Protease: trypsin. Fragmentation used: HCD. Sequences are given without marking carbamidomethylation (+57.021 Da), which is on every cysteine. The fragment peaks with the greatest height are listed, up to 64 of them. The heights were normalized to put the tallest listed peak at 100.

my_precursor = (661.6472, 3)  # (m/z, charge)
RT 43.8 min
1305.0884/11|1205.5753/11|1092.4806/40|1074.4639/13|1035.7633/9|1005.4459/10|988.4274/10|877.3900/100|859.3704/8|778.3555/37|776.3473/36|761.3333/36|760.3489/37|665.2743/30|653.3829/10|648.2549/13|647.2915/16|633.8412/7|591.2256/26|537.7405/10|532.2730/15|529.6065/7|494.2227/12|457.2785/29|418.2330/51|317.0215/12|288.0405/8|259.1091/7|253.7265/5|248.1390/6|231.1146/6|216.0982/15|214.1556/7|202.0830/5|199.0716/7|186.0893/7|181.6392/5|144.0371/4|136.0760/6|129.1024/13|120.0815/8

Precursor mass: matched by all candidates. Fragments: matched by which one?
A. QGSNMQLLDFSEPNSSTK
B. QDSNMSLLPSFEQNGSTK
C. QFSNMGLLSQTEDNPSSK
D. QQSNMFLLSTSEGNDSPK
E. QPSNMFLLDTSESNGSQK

QFSNMGLLSQTEDNPSSK, listed as C. Compare the matched b and y ions: 1 for A, 0 for B, 10 for C, 0 for D and 0 for E.

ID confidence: secure
Fragment matches:
- 877.3900: y8
- 418.2330: y4
- 1092.4806: y10
- 760.3489: b7-H2O
- 778.3555: b7
- 776.3473: y7
- 761.3333: b7-NH3
- 665.2743: b6
- 591.2256: b5-NH3
- 647.2915: y6
- 532.2730: y5
- 216.0982: int SQ
- 129.1024: y1-H2O
- 648.2549: b6-NH3
- 1074.4639: y10-H2O
- 494.2227: y9-H2O++
- 1205.5753: y11
- 988.4274: y9-NH3
- 1005.4459: y9
- 537.7405: y10-H2O++
- 859.3704: y8-H2O
- 120.0815: Imm-F
- 259.1091: b2-NH3
- 248.1390: a2
- 202.0830: int SN